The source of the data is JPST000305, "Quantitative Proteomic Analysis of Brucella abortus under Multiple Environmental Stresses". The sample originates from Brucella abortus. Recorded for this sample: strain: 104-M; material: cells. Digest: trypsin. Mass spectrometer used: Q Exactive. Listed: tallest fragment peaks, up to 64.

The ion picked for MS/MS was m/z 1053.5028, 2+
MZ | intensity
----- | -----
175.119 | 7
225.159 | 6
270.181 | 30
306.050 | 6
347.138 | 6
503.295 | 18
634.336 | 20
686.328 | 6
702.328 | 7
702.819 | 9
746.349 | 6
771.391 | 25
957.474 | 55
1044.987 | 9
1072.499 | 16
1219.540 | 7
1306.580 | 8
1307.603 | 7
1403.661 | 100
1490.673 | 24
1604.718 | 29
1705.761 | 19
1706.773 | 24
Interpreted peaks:
175.119,y1 +R
503.295,y4 +TNL
634.336,y5 +M
771.391,y6 +H
957.474,y7 +W
1072.499,y8 +D
1306.580,y10 +SF
1403.661,y11 +P
702.328,y11^2
1490.673,y12 +S
1604.718,y13 +N
1705.761,y14 +T
270.181,b3 +LGV
686.328,b7-NH3
1044.987,p-NH3^2
347.138,int MTN
1706.773,y14 isotope
Best match: LGVMTNSPSFDWHMTNLR, probability 99%
Modified residues: none
Calculated mass: 2104.9823 Da
Error: +4.2 ppm
Cleavages seen: 12 of 17
Residues whose order the peaks leave open: L1-V3, S9-F10, T15-L17